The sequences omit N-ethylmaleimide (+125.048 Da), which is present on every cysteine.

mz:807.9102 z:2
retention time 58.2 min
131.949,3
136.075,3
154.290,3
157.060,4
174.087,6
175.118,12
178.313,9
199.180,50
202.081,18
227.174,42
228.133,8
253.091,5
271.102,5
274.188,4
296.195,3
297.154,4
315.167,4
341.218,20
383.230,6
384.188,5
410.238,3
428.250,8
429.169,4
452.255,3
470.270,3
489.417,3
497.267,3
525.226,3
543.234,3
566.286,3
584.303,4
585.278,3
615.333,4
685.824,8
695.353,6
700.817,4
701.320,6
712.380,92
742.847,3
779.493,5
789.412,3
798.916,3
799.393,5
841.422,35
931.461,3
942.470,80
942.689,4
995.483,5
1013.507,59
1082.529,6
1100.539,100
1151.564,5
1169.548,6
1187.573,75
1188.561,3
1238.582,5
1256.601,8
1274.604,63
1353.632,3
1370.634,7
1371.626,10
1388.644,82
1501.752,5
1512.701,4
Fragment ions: [(175.118, "y1 +R"), (274.188, "y2 +V"), (615.333, "y4 +CL"), (712.380, "y5 +P"), (841.422, "y6 +E"), (942.470, "y7 +T"), (1013.507, "y8 +A"), (1100.539, "y9 +S"), (1187.573, "y10 +S"), (1274.604, "y11 +S"), (1388.644, "y12 +N"), (227.174, "b2 +IL"), (341.218, "b3 +N"), (428.250, "b4 +S"), (695.353, "y5-NH3"), (1082.529, "y9-H2O"), (1256.601, "y11-H2O"), (1370.634, "y12-H2O"), (1371.626, "y12-NH3"), (685.824, "y12-H2O^2"), (410.238, "b4-H2O"), (497.267, "b5-H2O"), (584.303, "b6-H2O"), (199.180, "a2"), (799.393, "precursor-NH3^2"), (174.087, "NS-CO internal"), (202.081, "NS internal"), (228.133, "LN internal"), (297.154, "LNS-H2O internal"), (315.167, "LNS internal")]
Peptide matches:
1. ILNSSSATEPCLVR - 0.99
Modifications: only the fixed ones | Formula: C68H115N19O24S | Theoretical neutral mass: 1613.8083 Da | Matched intensity: 86% | Backbone bonds with an ion: 11 of 13 | Order not fixed by the main ion series: C11-L12

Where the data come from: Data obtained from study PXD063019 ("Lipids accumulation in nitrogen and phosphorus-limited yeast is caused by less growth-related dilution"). Species in the dataset: Yarrowia lipolytica and Rhodotorula toruloides. Sample details: strain: IFO0880; material: cells; method: label-free data-dependent acquisition, Orbitrap Fusion Lumos. Proteins were subjected to digestion with trypsin. Tandem mass spectra were obtained by HCD.